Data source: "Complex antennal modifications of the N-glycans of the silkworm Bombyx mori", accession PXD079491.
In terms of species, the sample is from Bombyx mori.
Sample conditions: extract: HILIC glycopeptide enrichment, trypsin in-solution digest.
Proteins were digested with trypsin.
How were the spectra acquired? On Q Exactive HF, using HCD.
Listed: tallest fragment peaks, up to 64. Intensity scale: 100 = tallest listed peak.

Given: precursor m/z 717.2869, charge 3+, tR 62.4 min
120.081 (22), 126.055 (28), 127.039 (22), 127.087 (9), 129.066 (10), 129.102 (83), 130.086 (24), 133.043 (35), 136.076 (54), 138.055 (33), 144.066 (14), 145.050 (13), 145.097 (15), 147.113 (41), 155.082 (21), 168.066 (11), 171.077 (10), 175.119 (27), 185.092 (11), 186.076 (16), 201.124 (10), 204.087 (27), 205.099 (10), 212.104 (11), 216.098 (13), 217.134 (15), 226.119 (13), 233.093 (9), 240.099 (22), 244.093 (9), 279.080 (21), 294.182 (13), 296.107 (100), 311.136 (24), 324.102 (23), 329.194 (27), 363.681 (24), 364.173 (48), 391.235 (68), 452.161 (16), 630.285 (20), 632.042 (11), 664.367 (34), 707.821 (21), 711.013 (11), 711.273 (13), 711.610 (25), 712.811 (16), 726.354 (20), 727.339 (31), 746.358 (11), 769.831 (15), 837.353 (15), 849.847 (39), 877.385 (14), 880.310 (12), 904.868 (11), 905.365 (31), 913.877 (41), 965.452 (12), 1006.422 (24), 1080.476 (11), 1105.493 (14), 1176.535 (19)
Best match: C[Carbamidomethyl]YQC[Carbamidomethyl]NSEQDKNC[Carbamidomethyl]GDPFK (confidence 99%)
Molecular formula: C86H128N26O33S3 | Theoretical neutral mass: 2148.8299 Da | Precursor mass error: +4.2 ppm | Intensity explained: 49% | Bonds covered: 10 of 16 | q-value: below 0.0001 | Precursor neutral mass: 2148.839 Da | Order not fixed by the main ion series: C1-Y2, S6-Q8, N11-D14
Peak identities:
120.081 22 F immonium
126.055 28 ?
127.039 22 ?
127.087 9 ?
129.066 10 ?
129.102 83 y1-18
130.086 24 y1-17
133.043 35 a1
136.076 54 Y immonium
138.055 33 ?
144.066 14 ?
145.050 13 ?
145.097 15 ?
147.113 41 y1
155.082 21 ?
168.066 11 ?
171.077 10 ?
175.119 27 ?
185.092 11 ?
186.076 16 ?
201.124 10 ?
204.087 27 ?
205.099 10 ?
212.104 11 ?
216.098 13 internal QD-28
217.134 15 ?
226.119 13 ?
233.093 9 ?
240.099 22 ?
244.093 9 internal QD
279.080 21 ?
294.182 13 y2
296.107 100 a2
311.136 24 ?
324.102 23 b2
329.194 27 ?
363.681 24 ?
364.173 48 ?
391.235 68 y3
452.161 16 b3
630.285 20 ?
632.042 11 ?
664.367 34 ?
707.821 21 ?
711.013 11 ?
711.273 13 ?
711.610 25 parent-17^3+
712.811 16 y12^2+
726.354 20 ?
727.339 31 ?
746.358 11 ?
769.831 15 y13^2+
837.353 15 y7
849.847 39 y14^2+
877.385 14 ?
880.310 12 b14^2+
904.868 11 y15-18^2+
905.365 31 y15-17^2+
913.877 41 y15^2+
965.452 12 y8
1006.422 24 ?
1080.476 11 y9
1105.493 14 ?
1176.535 19 ?